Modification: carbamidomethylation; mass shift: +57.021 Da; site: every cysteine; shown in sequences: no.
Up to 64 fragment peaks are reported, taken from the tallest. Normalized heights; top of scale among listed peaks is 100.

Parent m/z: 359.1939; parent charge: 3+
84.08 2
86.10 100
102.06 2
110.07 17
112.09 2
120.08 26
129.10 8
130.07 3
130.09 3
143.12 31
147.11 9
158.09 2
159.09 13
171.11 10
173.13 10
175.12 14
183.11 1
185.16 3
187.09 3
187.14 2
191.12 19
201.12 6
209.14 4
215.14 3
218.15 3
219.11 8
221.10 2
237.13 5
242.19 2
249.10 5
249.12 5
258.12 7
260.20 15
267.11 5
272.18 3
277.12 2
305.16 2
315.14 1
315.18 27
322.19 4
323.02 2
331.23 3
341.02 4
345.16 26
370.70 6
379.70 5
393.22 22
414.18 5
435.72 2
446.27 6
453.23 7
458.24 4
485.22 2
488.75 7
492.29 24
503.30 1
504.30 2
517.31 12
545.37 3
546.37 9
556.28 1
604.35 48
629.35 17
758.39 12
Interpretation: VAFEHVAFR
Reliability: 99%
Modified residues: none
Elemental formula: C51H74N14O12
Precursor mass error: -1.1 ppm
Explained intensity: 39%
Cleavages seen: 8 of 8
Source protein: Fatty acid ABC transporter ATP-binding/permease protein (FRAAL0789, Q0RSK4)
Order taken from the database: none
Explained peaks: 102.06 -> imm(E); 110.07 -> imm(H); 112.09 -> imm(R-NH3); 120.08 -> imm(F); 143.12 -> a2; 158.09 -> y1-NH3; 171.11 -> b2; 175.12 -> y1; 305.16 -> y2-NH3; 315.18 -> y5++; 322.19 -> y2; 370.70 -> y6-H2O++; 379.70 -> y6++; 393.22 -> y3; 414.18 -> int(FEH); 453.23 -> y7++; 485.22 -> int(AFEH); 488.75 -> y8++; 492.29 -> y4; 629.35 -> y5; 758.39 -> y6

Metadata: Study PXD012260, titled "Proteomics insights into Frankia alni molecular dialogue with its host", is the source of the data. The biological source of the sample is Frankia alni ACN14a. The sample: strain: ACN14a. Digestion was done with trypsin. Spectra were acquired on Q Exactive.